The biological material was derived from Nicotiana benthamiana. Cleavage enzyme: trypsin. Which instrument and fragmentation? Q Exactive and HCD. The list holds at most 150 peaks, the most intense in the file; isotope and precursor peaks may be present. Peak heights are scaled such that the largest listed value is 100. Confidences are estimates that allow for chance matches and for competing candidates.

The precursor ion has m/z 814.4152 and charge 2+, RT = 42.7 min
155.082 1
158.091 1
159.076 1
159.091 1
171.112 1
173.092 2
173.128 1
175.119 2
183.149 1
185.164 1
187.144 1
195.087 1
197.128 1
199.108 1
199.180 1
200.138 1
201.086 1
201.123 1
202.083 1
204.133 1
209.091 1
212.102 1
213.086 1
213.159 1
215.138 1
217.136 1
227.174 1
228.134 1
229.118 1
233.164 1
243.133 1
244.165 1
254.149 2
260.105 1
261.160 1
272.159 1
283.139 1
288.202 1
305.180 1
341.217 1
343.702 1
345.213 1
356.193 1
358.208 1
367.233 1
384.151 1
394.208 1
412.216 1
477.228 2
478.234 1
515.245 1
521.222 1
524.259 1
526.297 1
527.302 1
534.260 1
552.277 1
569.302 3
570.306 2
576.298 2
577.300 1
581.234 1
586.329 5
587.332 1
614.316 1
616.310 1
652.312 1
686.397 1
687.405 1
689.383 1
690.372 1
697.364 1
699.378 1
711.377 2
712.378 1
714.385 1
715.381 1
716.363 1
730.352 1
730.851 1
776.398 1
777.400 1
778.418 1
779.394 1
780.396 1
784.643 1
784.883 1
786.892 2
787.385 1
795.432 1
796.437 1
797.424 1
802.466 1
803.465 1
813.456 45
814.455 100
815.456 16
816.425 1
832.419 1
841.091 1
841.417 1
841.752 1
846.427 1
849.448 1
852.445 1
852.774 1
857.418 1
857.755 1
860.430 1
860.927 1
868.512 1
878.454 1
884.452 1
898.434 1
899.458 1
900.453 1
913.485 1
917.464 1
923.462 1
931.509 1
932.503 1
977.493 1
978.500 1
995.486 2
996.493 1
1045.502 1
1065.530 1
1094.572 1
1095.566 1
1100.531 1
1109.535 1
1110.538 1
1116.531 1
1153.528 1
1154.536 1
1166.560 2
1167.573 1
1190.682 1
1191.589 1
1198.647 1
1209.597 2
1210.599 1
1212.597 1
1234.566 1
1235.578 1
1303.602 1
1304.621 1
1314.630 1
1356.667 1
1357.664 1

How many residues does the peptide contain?
Its length is 15 residues.

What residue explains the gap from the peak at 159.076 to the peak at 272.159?
The two peaks differ by 113.083; this matches leucine or isoleucine (L/I), residue mass 113.084.

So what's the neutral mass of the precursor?
The calculation (m/z − 1.00728) × 2 returns 1626.816 Da.

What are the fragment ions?
204.133 → y2
305.180 → y3
477.228 → y5
576.298 → y6
689.383 → y7
802.466 → y8
931.509 → y9
1094.572 → y10
1209.597 → y11
1356.667 → y12
159.076 → b2
272.159 → b3
534.260 → b5
1191.589 → y11-H2O
254.149 → b3-H2O
244.165 → a3
478.234 → y5 isotope
577.300 → y6 isotope
803.465 → y8 isotope
1095.566 → y10 isotope
1210.599 → y11 isotope
1357.664 → y12 isotope

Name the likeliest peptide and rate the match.
- ASLFDYELIVGDTGK (prob. 99%)

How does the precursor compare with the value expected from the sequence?
+1.1 ppm, based on a calculated m/z of 814.4143.

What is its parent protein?
Alpha-aminoadipic semialdehyde synthase (LOC104234932, A0A1U7X449, Nicotiana sylvestris), residues 118 to 132; it is shared, with other genes numbering 2.